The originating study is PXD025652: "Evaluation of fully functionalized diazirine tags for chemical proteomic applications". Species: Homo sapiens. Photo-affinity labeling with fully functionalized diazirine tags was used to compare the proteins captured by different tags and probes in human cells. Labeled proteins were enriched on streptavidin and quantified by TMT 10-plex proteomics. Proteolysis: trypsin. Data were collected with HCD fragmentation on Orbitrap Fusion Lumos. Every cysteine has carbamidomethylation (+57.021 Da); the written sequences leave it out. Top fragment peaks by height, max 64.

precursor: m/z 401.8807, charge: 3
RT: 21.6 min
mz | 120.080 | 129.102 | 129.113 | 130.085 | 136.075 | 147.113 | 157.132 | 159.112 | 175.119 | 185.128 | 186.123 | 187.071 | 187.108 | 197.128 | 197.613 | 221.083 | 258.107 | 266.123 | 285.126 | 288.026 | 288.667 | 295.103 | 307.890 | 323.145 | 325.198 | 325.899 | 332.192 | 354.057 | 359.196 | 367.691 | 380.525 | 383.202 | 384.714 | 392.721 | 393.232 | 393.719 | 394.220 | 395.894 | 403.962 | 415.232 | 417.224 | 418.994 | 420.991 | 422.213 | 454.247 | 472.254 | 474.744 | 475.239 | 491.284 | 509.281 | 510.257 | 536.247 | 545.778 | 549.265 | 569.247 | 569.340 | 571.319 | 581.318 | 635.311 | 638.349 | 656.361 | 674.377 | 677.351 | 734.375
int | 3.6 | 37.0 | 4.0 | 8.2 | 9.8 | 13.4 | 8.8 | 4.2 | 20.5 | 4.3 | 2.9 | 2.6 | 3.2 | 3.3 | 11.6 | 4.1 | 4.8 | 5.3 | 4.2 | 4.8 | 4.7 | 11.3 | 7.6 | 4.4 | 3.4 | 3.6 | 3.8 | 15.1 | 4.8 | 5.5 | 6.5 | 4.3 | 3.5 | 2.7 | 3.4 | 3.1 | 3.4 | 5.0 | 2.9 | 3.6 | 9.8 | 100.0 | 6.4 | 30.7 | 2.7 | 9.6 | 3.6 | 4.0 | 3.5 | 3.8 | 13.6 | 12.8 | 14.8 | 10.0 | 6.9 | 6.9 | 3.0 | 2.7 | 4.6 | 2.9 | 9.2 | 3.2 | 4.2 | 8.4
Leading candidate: LAADVGKSGTER (near certain, 99%)
PTMs: none
Molecular formula: C49H86N16O19
Intensity explained: 22%
Backbone bonds with an ion: 8 of 11
Source protein: ADP/ATP translocase 3 (SLC25A6, P12236)
Location: 141-152
Marked peaks: {"175.119": "y1", "545.778": "y11 2+", "510.257": "y10 2+", "549.265": "y5", "417.224": "y8 2+", "157.132": "a2", "734.375": "y7", "367.691": "y7 2+", "258.107": "int AAD", "185.128": "b2", "677.351": "y6", "129.113": "R immonium", "509.281": "b6-H2O", "474.744": "y9 2+", "638.349": "b7-NH3"}